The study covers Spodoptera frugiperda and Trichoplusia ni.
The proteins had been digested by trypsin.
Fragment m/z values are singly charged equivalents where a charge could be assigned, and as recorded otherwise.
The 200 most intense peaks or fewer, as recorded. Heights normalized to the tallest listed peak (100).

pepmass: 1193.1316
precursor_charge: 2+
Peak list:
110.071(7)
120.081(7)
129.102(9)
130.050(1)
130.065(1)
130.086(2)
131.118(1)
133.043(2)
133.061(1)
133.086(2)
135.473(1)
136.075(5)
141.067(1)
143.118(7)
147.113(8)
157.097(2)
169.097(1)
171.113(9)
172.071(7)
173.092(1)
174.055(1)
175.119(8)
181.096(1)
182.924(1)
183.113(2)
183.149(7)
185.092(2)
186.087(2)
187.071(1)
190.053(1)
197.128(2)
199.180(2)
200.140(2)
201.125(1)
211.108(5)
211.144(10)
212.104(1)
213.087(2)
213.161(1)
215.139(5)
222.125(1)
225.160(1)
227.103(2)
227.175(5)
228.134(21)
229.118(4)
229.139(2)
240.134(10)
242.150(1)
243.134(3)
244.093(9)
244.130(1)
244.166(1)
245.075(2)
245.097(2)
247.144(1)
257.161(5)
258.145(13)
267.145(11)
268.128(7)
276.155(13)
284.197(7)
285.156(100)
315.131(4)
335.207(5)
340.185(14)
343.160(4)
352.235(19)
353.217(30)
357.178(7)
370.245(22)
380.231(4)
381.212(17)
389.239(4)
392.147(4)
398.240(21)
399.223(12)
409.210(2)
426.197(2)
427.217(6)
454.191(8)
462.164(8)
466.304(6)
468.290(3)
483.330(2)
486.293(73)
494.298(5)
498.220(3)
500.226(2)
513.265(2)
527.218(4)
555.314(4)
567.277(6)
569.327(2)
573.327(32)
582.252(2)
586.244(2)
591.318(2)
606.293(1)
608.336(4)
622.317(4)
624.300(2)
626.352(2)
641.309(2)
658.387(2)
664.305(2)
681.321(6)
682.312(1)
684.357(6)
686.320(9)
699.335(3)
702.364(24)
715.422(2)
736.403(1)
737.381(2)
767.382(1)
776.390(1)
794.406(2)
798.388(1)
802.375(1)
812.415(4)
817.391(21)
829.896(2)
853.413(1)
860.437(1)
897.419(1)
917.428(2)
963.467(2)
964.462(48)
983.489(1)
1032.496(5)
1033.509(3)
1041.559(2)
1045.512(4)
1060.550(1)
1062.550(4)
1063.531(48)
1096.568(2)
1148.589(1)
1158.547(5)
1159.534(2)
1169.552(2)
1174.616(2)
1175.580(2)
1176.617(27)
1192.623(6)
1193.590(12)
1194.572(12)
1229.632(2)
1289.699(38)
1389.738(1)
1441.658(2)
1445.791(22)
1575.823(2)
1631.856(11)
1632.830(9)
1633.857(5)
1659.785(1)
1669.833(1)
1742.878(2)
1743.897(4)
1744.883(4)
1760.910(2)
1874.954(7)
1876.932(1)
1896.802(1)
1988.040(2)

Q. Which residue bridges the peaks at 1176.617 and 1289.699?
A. The difference is 113.082, which corresponds to leucine or isoleucine (L/I), residue mass 113.084.

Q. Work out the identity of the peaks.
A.
F immonium: 120.08
y(1)-H2O: 129.10
y(1)-NH3: 130.09
internal GI-CO: 143.12
y(1): 147.11
internal GV: 157.10
internal GI: 171.11
internal NG: 172.07
internal PL-CO: 183.15
internal SP: 185.09
internal QG: 186.09
internal GE: 187.07
internal IL-CO: 199.18
a(2): 200.14
internal LD-CO: 201.13
b(2)-NH3: 211.11
internal PL: 211.14
internal VL: 213.16
internal LE-CO: 215.14
internal IL: 227.18
b(2): 228.13
internal LD: 229.12
b(2) isotope: 229.14
internal LE: 243.13
internal DQ: 244.09
internal DE: 245.08
internal VF: 247.14
a(3): 257.16
y(2)-H2O: 258.15
b(3)-H2O: 267.15
b(3)-NH3: 268.13
y(2): 276.16
internal GIL: 284.20
b(3): 285.16
internal QGE: 315.13
internal PLE: 340.19
internal GEGV: 343.16
internal LDQ: 357.18
a(4): 370.25
b(4)-H2O: 380.23
b(4)-NH3: 381.21
y(3): 389.24
internal FDE: 392.15
b(4): 398.24
internal GILD: 399.22
internal ESPL: 427.22
y(4): 486.29
b(5)-NH3: 494.30
y(5)-H2O: 555.31
y(5): 573.33
b(6)-H2O: 608.34
b(6): 626.35
y(6)-H2O: 684.36
y(6): 702.36
b(7)-H2O: 736.40
b(7)-NH3: 737.38
b(8)-NH3: 794.41
y(7): 817.39
y(8): 964.46
y(9)-H2O: 1045.51
y(9): 1063.53
b(11): 1096.57
y(10): 1176.62
y(11): 1289.70
y(13): 1445.79
y(15): 1631.86
y(16)-NH3: 1742.88
y(17): 1874.95
y(18): 1988.04

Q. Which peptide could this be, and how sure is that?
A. LNGILDQGEGVLIVFDESPLEK (secure)

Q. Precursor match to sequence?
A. Computed m/z 1193.1310, giving +0.5 ppm error.

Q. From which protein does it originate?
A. 26S proteasome non-ATPase regulatory subunit 11 (LOC118269382, A0A2H1W556, Spodoptera frugiperda), residues 373 to 394; number of other genes with the same peptide: 1.

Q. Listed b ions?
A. b2, b3, b4, b6 and b11.

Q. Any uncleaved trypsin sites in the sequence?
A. The peptide contains none.